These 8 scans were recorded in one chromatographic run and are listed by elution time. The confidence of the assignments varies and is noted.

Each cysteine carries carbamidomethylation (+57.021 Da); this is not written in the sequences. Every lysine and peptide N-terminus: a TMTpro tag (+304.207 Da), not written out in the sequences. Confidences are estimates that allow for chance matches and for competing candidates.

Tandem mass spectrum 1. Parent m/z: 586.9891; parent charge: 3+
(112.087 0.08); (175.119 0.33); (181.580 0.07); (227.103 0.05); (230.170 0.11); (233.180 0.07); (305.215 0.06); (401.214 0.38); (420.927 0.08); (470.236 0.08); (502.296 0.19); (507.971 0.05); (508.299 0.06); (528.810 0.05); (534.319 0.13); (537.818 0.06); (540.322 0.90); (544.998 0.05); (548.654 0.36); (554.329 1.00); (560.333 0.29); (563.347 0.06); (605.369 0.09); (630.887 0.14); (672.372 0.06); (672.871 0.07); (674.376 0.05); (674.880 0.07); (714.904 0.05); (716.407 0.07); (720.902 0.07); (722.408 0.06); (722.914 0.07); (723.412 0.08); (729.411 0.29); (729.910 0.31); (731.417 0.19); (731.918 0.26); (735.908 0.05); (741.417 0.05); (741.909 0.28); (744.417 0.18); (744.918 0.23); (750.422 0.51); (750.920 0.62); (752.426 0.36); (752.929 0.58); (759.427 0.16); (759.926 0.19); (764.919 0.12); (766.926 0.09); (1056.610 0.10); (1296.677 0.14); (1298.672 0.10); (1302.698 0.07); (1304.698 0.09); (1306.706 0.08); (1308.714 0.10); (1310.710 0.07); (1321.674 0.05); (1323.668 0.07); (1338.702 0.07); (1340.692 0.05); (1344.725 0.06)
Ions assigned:
ion	m/z
precursor-H3PO4(3+)	554.329
y3	401.214
y1	175.119
b7-H3PO4(2+)	630.887
y7-H3PO4	1056.610
b3	605.369
y4-H3PO4	470.236
imm R-NH3	112.087
y8	1310.710
tag ion	305.215
y7-H3PO4(2+)	528.810
Peptide candidates:
  GSRPGKS[Phospho]PER 0.99
Mods: phosphorylation on S7
Chemical formula: C59[13C]14H126N19[15N]4O24P
Calculated monoisotopic mass: 1757.9435 Da
Explained intensity: 22%
Bond coverage: 4 of 9
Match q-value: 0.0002

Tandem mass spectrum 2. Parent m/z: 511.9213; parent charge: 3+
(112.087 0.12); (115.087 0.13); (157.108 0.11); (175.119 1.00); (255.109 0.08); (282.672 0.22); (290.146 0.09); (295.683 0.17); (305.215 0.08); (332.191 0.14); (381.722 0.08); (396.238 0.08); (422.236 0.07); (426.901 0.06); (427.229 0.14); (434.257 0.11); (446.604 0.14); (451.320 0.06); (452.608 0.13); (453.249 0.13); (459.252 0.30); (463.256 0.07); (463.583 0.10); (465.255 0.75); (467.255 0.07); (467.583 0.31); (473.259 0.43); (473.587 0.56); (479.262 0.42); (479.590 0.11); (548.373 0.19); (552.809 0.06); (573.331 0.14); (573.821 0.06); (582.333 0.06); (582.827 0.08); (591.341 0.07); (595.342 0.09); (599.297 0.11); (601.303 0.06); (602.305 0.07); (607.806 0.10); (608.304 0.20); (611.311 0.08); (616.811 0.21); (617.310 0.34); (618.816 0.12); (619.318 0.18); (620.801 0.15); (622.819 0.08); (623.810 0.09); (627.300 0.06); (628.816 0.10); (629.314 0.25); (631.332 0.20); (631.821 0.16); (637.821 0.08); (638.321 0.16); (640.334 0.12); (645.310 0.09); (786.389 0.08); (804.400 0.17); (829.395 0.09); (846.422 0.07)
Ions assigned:
ion	m/z
y1	175.119
precursor-H3PO4(3+)	479.262
b8-H3PO4(2+)	631.332
b2(2+)	295.683
b2-NH3	573.331
imm R-NH3	112.087
b1	434.257
y1-H2O	157.108
y2	290.146
tag ion	305.215
b5-H3PO4(2+)	422.236
y7-H3PO4	846.422
b7-H3PO4(2+)	573.821
Peptide candidates:
  ERPSS[Phospho]FRDR 0.60
  ERPS[Phospho]SFRDR 0.35

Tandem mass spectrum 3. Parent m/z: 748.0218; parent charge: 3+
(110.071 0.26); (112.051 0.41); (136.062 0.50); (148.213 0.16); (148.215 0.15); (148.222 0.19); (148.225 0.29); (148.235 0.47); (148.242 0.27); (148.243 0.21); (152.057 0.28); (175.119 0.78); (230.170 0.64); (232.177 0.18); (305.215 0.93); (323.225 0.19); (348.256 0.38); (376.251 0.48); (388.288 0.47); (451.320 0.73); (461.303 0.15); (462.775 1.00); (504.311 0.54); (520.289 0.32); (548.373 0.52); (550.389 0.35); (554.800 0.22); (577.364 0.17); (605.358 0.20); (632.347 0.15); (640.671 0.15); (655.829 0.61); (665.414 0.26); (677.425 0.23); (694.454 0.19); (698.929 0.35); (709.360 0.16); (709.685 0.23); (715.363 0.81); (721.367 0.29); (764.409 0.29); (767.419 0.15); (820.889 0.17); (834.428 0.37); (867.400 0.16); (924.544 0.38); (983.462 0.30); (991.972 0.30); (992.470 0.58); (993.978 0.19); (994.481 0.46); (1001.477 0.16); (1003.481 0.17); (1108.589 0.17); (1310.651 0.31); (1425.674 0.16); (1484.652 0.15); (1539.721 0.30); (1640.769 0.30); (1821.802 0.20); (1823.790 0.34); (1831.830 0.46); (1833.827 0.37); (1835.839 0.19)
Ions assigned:
ion	m/z
y5(2+)	462.775
tag ion	305.215
precursor-H3PO4(3+)	715.363
y1	175.119
y9-H3PO4(2+)	655.829
b2	504.311
b1	376.251
y5	924.544
a1	348.256
b5	834.428
y6(2+)	520.289
y9-H3PO4	1310.651
y12-H3PO4	1640.769
y11-H3PO4	1539.721
y3-NH3	677.425
y7-H3PO4(2+)	554.800
b3	605.358
y3	694.454
y12-H3PO4(2+)	820.889
y7-H3PO4	1108.589
a3	577.364
y10-H3PO4	1425.674
Peptide candidates:
  AQTNDSDS[Phospho]DTESKR 0.99
Mods: phosphorylation on S8
Chemical formula: C74[13C]14H147N22[15N]4O39P
Calculated monoisotopic mass: 2241.0407 Da
Explained intensity: 42%
Bond coverage: 8 of 13

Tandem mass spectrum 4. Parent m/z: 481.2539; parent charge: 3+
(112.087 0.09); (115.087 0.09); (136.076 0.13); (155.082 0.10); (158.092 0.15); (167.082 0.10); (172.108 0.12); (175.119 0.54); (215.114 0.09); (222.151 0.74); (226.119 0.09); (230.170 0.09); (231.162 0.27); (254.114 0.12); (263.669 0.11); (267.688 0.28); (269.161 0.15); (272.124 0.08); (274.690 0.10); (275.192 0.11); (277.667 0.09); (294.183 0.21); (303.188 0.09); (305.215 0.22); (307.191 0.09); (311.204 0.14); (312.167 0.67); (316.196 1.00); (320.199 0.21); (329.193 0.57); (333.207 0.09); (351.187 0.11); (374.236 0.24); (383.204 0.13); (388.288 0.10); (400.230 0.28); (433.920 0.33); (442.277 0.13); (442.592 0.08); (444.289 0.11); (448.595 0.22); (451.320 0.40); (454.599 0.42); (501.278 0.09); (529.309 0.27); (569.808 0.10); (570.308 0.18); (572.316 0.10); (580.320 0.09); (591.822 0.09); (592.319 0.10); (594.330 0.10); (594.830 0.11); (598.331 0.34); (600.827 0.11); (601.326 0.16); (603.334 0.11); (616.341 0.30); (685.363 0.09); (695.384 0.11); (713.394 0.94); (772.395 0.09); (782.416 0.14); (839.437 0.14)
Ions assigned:
ion	m/z
b3-H3PO4(2+)	316.196
y7	713.394
y3-NH3	312.167
y3	329.193
y1	175.119
y6-H2O	598.331
y6	616.341
b1(2+)	231.162
y5	529.309
precursor-H3PO4(3+)	448.595
tag ion	305.215
y1-NH3	158.092
y8-H3PO4	782.416
y4	442.277
internal PSS-H2O	254.114
y7-H2O	695.384
internal PG	155.082
imm R-NH3	112.087
y2-NH3	215.114
internal PSS	272.124
Peptide candidates:
  RTS[Phospho]PSSLPGR 0.95
Mods: phosphorylation on S3
Chemical formula: C51[13C]7H102N17[15N]2O21P
Calculated monoisotopic mass: 1440.7411 Da
Explained intensity: 48%
Bond coverage: 7 of 9

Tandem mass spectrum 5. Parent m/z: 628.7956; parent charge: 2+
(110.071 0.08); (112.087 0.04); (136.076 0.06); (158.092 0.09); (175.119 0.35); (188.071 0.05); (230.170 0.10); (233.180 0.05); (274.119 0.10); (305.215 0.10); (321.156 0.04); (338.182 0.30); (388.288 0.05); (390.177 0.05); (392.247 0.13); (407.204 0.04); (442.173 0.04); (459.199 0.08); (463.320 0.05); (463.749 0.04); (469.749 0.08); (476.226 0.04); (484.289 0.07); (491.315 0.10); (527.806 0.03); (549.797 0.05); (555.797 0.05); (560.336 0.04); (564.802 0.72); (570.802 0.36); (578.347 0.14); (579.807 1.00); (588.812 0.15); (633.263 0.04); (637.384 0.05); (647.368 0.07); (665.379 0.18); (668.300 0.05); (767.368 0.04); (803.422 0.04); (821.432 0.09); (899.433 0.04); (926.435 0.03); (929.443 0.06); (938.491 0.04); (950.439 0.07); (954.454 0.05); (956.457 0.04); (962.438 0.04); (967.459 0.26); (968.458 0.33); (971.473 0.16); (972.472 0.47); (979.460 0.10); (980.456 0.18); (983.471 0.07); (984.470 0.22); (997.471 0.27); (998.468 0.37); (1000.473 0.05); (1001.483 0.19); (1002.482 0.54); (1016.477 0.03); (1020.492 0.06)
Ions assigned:
ion	m/z
precursor-H3PO4(2+)	579.807
y1	175.119
y2	338.182
b4	665.379
b3	578.347
b1	392.247
tag ion	305.215
b2	491.315
b6-H3PO4	821.432
y1-NH3	158.092
b4-H2O	647.368
imm Y	136.076
a2	463.320
a4	637.384
y6-H3PO4	668.300
imm R-NH3	112.087
y7-H3PO4	767.368
y2-NH3	321.156
b3-H2O	560.336
y3-H3PO4	407.204
Peptide candidates:
  SVSSSS[Phospho]YR 0.90
  SVSSS[Phospho]SYR 0.10
Mods: phosphorylation on S6
Chemical formula: C43[13C]7H83N12[15N]2O21P
Calculated monoisotopic mass: 1255.5770 Da
Explained intensity: 33%
Bond coverage: 6 of 7
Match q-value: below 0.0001

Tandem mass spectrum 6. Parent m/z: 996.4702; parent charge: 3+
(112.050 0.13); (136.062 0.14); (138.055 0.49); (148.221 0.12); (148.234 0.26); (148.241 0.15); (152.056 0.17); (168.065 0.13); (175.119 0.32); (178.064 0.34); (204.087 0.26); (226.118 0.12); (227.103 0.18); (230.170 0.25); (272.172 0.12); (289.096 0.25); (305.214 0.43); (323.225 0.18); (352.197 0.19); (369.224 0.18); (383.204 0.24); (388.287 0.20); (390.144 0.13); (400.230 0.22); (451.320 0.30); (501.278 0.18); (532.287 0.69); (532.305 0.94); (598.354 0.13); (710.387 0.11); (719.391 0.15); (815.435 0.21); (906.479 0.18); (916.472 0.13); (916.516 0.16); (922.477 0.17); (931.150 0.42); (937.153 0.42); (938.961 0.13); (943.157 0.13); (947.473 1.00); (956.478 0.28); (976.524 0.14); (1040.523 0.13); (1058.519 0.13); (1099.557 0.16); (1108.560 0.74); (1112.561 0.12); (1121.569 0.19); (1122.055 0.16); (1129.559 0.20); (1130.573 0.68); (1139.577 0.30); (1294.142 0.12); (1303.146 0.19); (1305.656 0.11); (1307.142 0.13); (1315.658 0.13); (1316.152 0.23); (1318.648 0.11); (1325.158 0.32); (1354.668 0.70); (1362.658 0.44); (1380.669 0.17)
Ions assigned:
ion	m/z
b3-H3PO4	532.305
y12	1354.668
y21-H3PO4(2+)	1130.573
tag ion	305.214
y1	175.119
y3-NH3	383.204
y3	400.230
y7	815.435
y10	1129.559
y4	501.278
y9	1058.519
Peptide candidates:
  SGT[Phospho]PPRQGSITS[Phospho]PQANEQSVTPQR 0.55
  S[Phospho]GTPPRQGSITS[Phospho]PQANEQSVTPQR 0.15
  SGT[Phospho]PPRQGS[Phospho]ITSPQANEQSVTPQR 0.10
  SGT[Phospho]PPRQGSIT[Phospho]SPQANEQSVTPQR 0.05

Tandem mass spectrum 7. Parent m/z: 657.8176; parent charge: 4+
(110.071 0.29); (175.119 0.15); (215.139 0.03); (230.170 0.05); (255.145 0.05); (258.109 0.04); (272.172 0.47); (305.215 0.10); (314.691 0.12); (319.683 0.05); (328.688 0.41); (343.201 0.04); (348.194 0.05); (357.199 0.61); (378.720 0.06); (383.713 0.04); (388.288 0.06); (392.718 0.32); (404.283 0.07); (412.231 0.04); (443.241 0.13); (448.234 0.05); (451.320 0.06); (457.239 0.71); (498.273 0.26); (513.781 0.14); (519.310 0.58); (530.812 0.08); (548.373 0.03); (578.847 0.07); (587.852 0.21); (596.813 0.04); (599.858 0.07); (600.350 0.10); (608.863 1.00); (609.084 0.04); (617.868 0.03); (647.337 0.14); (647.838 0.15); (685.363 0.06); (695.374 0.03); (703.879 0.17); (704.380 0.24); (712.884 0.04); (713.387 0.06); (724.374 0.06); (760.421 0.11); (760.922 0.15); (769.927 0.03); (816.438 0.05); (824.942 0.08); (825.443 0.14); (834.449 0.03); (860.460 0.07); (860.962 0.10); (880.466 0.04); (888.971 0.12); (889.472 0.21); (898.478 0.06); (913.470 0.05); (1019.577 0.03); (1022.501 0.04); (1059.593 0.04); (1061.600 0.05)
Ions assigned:
ion	m/z
b6(2+)	457.239
b4(2+)	357.199
b2	519.310
y2	272.172
b3(2+)	328.688
b5(2+)	392.718
imm H	110.071
y10-H3PO4(2+)	498.273
y1	175.119
b7(2+)	513.781
tag ion	305.215
b1	404.283
b4	713.387
y9-H3PO4	898.478
y7-H3PO4	685.363
b3-H2O(2+)	319.683
b6-H2O(2+)	448.234
b4-H2O(2+)	348.194
y2-NH3	255.145
b6	913.470
internal GAE	258.109
b5-H2O(2+)	383.713
y4-H3PO4	412.231
b4-H2O	695.374
internal IT	215.139
Peptide candidates:
  VDHGAEIITQS[Phospho]PGRSSVAS[Phospho]PR 0.75
  VDHGAEIIT[Phospho]QSPGRSSVAS[Phospho]PR 0.15

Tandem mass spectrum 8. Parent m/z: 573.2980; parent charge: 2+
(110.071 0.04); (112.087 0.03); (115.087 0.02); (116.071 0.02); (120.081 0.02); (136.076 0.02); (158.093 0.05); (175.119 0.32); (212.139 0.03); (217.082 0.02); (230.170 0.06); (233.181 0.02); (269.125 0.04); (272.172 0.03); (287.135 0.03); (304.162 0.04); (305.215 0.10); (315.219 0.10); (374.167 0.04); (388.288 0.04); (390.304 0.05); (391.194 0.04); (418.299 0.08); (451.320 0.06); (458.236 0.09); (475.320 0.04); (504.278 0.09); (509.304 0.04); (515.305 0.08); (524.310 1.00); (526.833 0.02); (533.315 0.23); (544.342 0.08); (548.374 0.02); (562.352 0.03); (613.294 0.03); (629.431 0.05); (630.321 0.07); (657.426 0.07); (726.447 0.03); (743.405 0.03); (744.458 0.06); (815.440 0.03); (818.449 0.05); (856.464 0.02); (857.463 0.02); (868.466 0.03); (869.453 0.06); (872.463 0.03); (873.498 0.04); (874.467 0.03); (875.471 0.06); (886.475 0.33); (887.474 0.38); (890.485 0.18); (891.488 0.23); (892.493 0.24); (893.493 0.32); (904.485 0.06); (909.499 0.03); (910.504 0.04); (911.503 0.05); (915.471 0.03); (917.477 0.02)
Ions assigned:
ion	m/z
precursor-H3PO4(2+)	524.310
y1	175.119
tag ion	305.215
y4	504.278
b1	418.299
b3-H3PO4	544.342
b4-H3PO4	657.426
y6-H3PO4	630.321
b5-H3PO4	744.458
y1-NH3	158.093
a1	390.304
b2	475.320
y3	391.194
y3-NH3	374.167
b6-H3PO4	873.498
y2	304.162
y2-NH3	287.135
imm R-NH3	112.087
Peptide candidates:
  LGS[Phospho]LSER 0.99
Mods: phosphorylation on S3
Chemical formula: C39[13C]7H82N11[15N]2O18P
Calculated monoisotopic mass: 1144.5814 Da
Explained intensity: 39%
Bond coverage: 6 of 6
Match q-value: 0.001

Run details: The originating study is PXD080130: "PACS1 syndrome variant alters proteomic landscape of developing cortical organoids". organism=Homo sapiens. Organoids were sonicated and digested with trypsin on S-Traps, then labelled in five TMTpro 16-plexes with a pooled reference channel. Peptides were split for high-pH reverse-phase fractionation (8 fractions) and Fe-NTA phosphopeptide enrichment (5 fractions), then analysed on an Orbitrap Fusion Lumos. Sample details: material: cortical organoids. Proteins were digested with trypsin. Fragmentation: HCD; instrument: Orbitrap Fusion Lumos.